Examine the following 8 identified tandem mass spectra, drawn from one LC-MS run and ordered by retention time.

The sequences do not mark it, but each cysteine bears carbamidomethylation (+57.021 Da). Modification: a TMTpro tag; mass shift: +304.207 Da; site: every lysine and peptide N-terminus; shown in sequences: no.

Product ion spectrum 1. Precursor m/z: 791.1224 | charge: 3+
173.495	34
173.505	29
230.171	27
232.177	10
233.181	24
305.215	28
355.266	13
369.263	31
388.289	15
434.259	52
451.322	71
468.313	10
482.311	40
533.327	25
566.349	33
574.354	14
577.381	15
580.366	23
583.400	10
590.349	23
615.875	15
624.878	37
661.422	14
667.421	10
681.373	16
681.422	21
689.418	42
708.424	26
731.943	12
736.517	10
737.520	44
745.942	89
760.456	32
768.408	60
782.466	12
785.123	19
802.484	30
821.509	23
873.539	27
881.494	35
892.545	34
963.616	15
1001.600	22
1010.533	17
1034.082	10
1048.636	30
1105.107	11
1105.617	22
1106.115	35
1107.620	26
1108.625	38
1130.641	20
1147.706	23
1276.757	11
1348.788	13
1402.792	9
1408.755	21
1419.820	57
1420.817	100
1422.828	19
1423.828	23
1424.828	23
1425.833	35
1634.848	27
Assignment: KPEPSTLEISDDK
Confidence in the match: 99%
Mods: only the fixed ones; Molecular formula: C86[13C]21H178N18[15N]6O34; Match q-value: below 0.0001
Annotated peaks: [(745.942, "b8++"), (451.322, "y1+"), (768.408, "y4+"), (737.520, "b1+"), (482.311, "b3++"), (624.878, "b6++"), (881.494, "y5+"), (566.349, "y2+"), (369.263, "b1++"), (802.484, "b9++"), (305.215, "tag ion"), (1634.848, "y12+"), (1147.706, "b5+"), (1105.617, "y7-H2O+"), (681.422, "b7++"), (1408.755, "y10+"), (785.123, "parent-H2O+++"), (1010.533, "y6+"), (681.373, "y3+"), (963.616, "b3+"), (615.875, "b6-H2O++"), (574.354, "b5++")]
Likely interfering peptide: EVGVALQEK (2+), giving b2+ 533.327, y2+ 580.366, b3+ 590.349, b4+ 689.418, y3+ 708.424, b5+ 760.456, y4+ 821.509, b6+ 873.539, y5+ 892.545, b7+ 1001.600, y7+ 1048.636, b8+ 1130.641

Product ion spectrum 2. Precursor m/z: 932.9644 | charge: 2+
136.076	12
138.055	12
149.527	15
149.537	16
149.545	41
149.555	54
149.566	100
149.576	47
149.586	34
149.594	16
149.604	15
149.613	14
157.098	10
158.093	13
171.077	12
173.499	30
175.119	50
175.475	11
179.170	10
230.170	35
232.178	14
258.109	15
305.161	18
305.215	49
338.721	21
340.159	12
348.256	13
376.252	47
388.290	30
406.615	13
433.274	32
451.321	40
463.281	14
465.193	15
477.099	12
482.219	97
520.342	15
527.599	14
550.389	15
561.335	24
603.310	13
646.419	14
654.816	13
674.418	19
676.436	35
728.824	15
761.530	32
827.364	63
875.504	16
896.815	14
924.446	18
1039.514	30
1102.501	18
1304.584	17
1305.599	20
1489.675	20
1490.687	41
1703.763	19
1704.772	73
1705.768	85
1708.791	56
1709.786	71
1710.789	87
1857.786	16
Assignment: AGQTTYSGVVDCFR
Confidence in the match: 90%
Mods: only the fixed ones; Molecular formula: C74[13C]7H126N20[15N]2O26S; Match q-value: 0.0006
Annotated peaks: [(482.219, "y3+"), (175.119, "y1+"), (305.215, "tag ion"), (376.252, "b1+"), (433.274, "b2+"), (561.335, "b3+"), (1489.675, "y13+"), (924.446, "parent-NH3++"), (1102.501, "y9+"), (305.161, "y2-NH3+"), (465.193, "y3-NH3+"), (158.093, "y1-NH3+"), (348.256, "a1+"), (136.076, "immonium Y")]

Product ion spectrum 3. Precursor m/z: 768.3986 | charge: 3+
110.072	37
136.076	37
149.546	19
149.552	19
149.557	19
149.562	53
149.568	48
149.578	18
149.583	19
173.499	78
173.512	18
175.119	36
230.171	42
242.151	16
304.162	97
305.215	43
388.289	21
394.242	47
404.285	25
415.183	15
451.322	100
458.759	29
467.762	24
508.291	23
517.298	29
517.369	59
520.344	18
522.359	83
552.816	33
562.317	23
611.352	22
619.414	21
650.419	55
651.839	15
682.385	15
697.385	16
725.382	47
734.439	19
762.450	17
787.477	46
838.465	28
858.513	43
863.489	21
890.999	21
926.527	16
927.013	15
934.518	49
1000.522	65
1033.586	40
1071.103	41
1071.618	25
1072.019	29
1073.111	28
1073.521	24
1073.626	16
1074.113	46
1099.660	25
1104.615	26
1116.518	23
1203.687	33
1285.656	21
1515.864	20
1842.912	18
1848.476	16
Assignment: EQYIYPTIVSTERDER
Confidence in the match: 90%
Mods: only the fixed ones; Molecular formula: C95[13C]7H160N24[15N]2O34; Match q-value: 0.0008
Annotated peaks: [(304.162, "y2+"), (1000.522, "b14++"), (725.382, "b3+"), (305.215, "tag ion"), (136.076, "immonium Y"), (175.119, "y1+"), (838.465, "b4+"), (562.317, "b2+"), (697.385, "a3+"), (651.839, "y11++")]

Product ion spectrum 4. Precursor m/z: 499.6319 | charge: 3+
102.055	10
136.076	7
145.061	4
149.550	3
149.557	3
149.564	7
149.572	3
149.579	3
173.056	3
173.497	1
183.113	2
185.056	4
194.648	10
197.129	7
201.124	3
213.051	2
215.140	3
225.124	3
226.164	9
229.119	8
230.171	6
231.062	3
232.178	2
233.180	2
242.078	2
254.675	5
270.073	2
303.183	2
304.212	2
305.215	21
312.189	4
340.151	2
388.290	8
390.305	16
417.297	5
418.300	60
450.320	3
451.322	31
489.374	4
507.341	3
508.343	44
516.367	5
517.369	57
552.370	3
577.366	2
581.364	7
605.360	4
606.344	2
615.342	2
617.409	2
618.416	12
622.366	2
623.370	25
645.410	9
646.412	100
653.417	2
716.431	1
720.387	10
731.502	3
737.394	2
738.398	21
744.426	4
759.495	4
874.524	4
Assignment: IYHRDGK
Confidence in the match: 85%
Mods: only the fixed ones; Molecular formula: C55[13C]14H111N15[15N]4O17; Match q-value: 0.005
Annotated peaks: [(418.300, "b1+"), (508.343, "y2+"), (451.322, "y1+"), (623.370, "y3+"), (305.215, "tag ion"), (390.305, "a1+"), (226.164, "y1++"), (581.364, "b2+"), (136.076, "immonium Y"), (254.675, "y2++"), (874.524, "b4+"), (605.360, "y3-H2O+"), (312.189, "y3++"), (606.344, "y3-NH3+"), (303.183, "y3-H2O++")]

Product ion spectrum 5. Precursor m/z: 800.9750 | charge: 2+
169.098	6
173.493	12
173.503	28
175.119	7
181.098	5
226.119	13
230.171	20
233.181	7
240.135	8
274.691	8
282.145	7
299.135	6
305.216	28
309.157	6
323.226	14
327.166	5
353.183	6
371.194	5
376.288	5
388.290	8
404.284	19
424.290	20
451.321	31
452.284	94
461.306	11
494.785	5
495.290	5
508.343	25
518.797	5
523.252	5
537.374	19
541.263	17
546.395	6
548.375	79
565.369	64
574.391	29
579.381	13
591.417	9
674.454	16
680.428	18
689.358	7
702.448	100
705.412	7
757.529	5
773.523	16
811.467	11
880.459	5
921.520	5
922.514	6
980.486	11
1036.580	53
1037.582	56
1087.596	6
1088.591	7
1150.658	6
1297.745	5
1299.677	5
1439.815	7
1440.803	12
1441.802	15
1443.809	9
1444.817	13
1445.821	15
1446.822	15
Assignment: FIPQMTAGK
Confidence in the match: 99%
Mods: only the fixed ones; Molecular formula: C61[13C]14H123N13[15N]4O18S; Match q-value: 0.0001
Annotated peaks: [(452.284, "b1+"), (565.369, "b2+"), (1037.582, "y7+ 13C"), (1036.580, "y7+"), (451.321, "y1+"), (305.216, "tag ion"), (508.343, "y2+"), (424.290, "a1+"), (537.374, "a2+"), (680.428, "y4+"), (579.381, "y3+"), (811.467, "y5+"), (518.797, "y7++"), (921.520, "b5+")]

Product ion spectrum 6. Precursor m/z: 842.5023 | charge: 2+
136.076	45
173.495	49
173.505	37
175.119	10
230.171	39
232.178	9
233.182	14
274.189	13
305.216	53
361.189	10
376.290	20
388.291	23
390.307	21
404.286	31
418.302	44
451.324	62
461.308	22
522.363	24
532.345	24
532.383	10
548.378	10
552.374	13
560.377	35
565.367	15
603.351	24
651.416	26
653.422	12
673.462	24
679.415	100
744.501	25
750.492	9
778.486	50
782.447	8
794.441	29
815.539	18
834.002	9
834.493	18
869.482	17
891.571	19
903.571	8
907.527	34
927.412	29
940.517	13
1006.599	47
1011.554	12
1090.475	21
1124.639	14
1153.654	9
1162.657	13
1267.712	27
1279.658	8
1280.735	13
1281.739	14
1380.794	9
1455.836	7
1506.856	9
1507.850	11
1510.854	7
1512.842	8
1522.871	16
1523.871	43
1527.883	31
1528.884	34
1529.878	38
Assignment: VGVLAASMEAK
Confidence in the match: 99%
Mods: only the fixed ones; Molecular formula: C62[13C]14H132N14[15N]4O21S; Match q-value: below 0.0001
Annotated peaks: [(451.324, "y1+"), (305.216, "tag ion"), (560.377, "b3+"), (404.286, "b1+"), (744.501, "b5+"), (603.351, "y9-H2O++"), (522.363, "y2+"), (673.462, "b4+"), (461.308, "b2+"), (376.290, "a1+"), (815.539, "b6+"), (869.482, "y5+"), (1281.739, "y10+ 13C"), (1124.639, "y8+"), (1280.735, "y10+"), (940.517, "y6+"), (1162.657, "b9+"), (1011.554, "y7+"), (532.383, "a3+"), (834.002, "parent-NH3++"), (782.447, "y4+")]
Likely interfering peptide: INFVIDNNK (2+), giving b2+ 532.345, y2+ 565.367, b3+ 679.415, b4+ 778.486, y4+ 794.441, b5+ 891.571, y5+ 907.527, b6+ 1006.599, y8+ 1267.712

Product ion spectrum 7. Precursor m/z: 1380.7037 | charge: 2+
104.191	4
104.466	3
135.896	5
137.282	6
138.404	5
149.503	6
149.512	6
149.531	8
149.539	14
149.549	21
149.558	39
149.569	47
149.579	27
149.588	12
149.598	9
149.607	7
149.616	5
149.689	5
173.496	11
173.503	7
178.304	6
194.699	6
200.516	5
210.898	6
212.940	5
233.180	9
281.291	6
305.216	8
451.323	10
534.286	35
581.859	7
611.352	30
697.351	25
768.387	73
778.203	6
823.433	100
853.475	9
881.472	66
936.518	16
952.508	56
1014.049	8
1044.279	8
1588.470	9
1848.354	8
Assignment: GGDYALAPGSQTSDLSLPDCK
Confidence in the match: 90%
Mods: only the fixed ones; Molecular formula: C106[13C]14H192N26[15N]4O41S; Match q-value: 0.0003
Annotated peaks: [(823.433, "y4+"), (768.387, "b5+"), (881.472, "b6+"), (952.508, "b7+"), (534.286, "b3+"), (611.352, "y2+"), (697.351, "b4+"), (936.518, "y5+"), (451.323, "y1+"), (853.475, "a6+"), (305.216, "tag ion")]

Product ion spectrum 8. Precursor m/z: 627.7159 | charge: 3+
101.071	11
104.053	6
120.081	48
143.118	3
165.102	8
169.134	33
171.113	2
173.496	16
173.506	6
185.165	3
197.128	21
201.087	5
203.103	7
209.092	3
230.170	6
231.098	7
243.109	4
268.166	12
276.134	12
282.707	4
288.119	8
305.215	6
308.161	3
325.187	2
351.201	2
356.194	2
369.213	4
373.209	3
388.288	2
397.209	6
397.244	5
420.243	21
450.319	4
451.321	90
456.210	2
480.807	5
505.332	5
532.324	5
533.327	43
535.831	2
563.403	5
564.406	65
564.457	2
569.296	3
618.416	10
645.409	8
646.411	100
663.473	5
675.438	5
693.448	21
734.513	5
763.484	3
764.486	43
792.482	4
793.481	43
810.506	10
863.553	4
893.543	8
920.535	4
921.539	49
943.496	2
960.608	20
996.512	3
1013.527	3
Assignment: DLLFQPVAELK
Confidence in the match: 99%
Mods: only the fixed ones; Molecular formula: C76[13C]14H147N15[15N]4O23; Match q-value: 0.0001
Annotated peaks: [(646.411, "b3+"), (451.321, "y1+"), (564.406, "y2+"), (921.539, "b5+"), (120.081, "immonium F"), (793.481, "b4+"), (764.486, "y4+"), (533.327, "b2+"), (169.134, "int PV-CO"), (197.128, "int PV"), (693.448, "y3+"), (420.243, "b1+"), (960.608, "y6+"), (276.134, "int FQ"), (268.166, "int PVA"), (101.071, "immonium Q"), (618.416, "a3+"), (893.543, "a5+"), (305.215, "tag ion"), (397.209, "int PVAE"), (675.438, "y3-H2O+"), (480.807, "y6++"), (201.087, "int AE"), (505.332, "a2+"), (282.707, "y2++"), (863.553, "y5+"), (143.118, "int VA-CO"), (325.187, "int QPV"), (171.113, "int VA"), (535.831, "y7-H2O++")]

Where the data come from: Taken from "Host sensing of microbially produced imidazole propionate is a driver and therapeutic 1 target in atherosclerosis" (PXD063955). Biological source: Mus musculus. Digestion of the proteins employed trypsin. Fragmentation by HCD; spectra measured on Orbitrap Fusion.